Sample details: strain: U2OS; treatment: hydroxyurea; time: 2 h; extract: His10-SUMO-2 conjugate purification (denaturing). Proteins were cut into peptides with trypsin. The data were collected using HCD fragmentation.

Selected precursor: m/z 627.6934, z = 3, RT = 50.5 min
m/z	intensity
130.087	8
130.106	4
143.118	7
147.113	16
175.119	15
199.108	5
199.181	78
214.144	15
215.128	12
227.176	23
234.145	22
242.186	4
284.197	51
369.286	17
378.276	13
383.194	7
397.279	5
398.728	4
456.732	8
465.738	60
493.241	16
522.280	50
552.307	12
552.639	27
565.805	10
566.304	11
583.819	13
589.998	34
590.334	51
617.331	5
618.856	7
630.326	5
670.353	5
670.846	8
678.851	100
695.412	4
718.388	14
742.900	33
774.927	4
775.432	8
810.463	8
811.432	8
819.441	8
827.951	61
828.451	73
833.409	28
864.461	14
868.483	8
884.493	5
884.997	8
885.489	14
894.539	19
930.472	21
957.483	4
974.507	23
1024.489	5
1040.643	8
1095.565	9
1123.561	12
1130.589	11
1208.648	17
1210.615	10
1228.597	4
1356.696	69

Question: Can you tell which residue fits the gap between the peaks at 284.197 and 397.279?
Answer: The residue mass of leucine or isoleucine (L/I) is 113.084, which matches the gap of 113.082.

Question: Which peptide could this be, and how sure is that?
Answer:
- IIGLKPEGVPRIDC[Carbamidomethyl]VSK: very strong, 99%

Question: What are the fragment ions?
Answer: [(147.11, "y1"), (234.15, "y2"), (493.24, "y4"), (974.51, "y8"), (1130.59, "y10"), (565.81, "y10^2+"), (630.33, "y11^2+"), (1356.70, "y12"), (678.85, "y12^2+"), (742.90, "y13^2+"), (827.95, "y15^2+"), (552.31, "y15^3+"), (884.49, "y16^2+"), (590.00, "y16^3+"), (227.18, "b2"), (284.20, "b3"), (397.28, "b4"), (774.93, "b14^2+"), (130.09, "y1-NH3"), (957.48, "y8-NH3"), (819.44, "y15-NH3^2+"), (199.18, "a2"), (369.29, "a4"), (242.19, "int. LK"), (383.19, "int. PEGV"), (566.30, "y10^2+ 13C"), (590.33, "y16^3+ 13C"), (828.45, "y15^2+ 13C"), (885.00, "y16^2+ 13C")]